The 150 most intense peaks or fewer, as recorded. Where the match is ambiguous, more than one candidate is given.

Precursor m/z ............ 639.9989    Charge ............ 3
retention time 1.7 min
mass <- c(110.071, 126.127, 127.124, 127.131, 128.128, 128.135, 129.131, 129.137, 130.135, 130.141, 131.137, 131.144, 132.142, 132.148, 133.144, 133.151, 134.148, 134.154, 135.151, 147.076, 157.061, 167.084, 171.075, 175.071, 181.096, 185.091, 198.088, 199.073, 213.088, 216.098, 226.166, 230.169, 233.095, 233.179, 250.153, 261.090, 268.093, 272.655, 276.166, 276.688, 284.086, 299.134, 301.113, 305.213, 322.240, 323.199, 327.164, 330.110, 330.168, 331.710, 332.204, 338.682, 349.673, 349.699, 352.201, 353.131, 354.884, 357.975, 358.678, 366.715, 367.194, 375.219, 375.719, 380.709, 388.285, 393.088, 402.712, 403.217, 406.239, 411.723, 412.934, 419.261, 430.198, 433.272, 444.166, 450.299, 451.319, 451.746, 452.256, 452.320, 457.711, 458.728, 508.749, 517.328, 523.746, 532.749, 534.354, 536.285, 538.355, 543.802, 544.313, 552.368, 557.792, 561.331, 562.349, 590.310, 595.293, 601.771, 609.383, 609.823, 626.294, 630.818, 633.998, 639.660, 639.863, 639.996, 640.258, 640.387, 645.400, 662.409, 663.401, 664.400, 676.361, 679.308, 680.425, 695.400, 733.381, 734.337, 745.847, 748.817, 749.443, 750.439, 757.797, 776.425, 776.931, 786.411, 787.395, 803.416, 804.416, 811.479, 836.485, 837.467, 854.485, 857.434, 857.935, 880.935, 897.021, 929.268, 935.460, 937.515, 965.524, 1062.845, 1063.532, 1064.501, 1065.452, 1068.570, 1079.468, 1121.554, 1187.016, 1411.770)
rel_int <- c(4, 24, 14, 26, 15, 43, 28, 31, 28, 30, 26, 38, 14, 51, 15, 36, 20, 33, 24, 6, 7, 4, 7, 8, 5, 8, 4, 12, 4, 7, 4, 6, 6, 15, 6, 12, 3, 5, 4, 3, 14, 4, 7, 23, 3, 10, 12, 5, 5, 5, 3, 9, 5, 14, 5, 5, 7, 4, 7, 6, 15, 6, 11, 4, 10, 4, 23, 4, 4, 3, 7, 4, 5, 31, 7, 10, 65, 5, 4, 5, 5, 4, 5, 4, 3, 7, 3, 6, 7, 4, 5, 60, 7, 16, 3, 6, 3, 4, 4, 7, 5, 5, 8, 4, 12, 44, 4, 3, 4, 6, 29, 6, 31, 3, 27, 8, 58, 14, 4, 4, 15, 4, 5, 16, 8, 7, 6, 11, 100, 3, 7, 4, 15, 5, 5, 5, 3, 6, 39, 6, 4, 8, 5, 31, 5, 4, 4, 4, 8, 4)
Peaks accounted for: reporter = 126.13, reporter = 127.12, reporter = 127.13, reporter = 128.13, reporter = 128.14, reporter = 129.13, reporter = 129.14, reporter = 130.14, reporter = 130.14, reporter = 131.14, reporter = 131.14, reporter = 132.14, reporter = 132.15, reporter = 133.14, reporter = 133.15, reporter = 134.15, reporter = 134.15, reporter = 135.15, int SS-CO = 147.08, int SS-H2O = 157.06, int SS = 175.07, int SQ-H2O = 198.09, int SQ = 216.10, y1^2 = 226.17, int ME-CO = 233.10, int ME = 261.09, y2^2 = 276.69, int QDG = 301.11, tag ion = 305.21, y3-H2O^2 = 331.71, y3-NH3^2 = 332.20, y4-NH3^2 = 375.72, b1 = 433.27, y1 = 451.32, y1 M+1 = 452.32, y2-H2O = 534.35, y2 = 552.37, y7^2 = 557.79, b2 = 561.33, parent-H2O^3 = 634.00, parent^3 = 640.00, y3-H2O = 662.41, y3-NH3 = 663.40, y3-NH3 M+1 = 664.40, b3 = 676.36, y3 = 680.43, b4 = 733.38, y4-H2O = 749.44, a5 = 776.43, b5-H2O = 786.41, b5-NH3 = 787.40, b5 = 804.42, y5-H2O = 836.49, y5-NH3 = 837.47, y5 = 854.49, b6 = 935.46, y6-H2O = 965.52, b7 = 1064.50
Assignment: [TMTpro]-QQDGAMESSQTK[TMTpro]
Chance of being right: 99%
Other possibilities: none
PTMs: a TMTpro tag on the N-terminus and a TMTpro tag on K12
Theoretical neutral mass: 1916.9759 Da
Error: -0.5 ppm
Intensity explained: 69%
Backbone bonds with an ion: 10 of 11
Protein: Plasma membrane calcium-transporting ATPase 3 (ATP2B3, Q16720)
Organism: Homo sapiens

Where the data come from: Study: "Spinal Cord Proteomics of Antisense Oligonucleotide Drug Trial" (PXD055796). The origin of the sample is Homo sapiens. Proteins were cut into peptides with trypsin. Instrument used: Orbitrap Astral. Fragmentation used: HCD.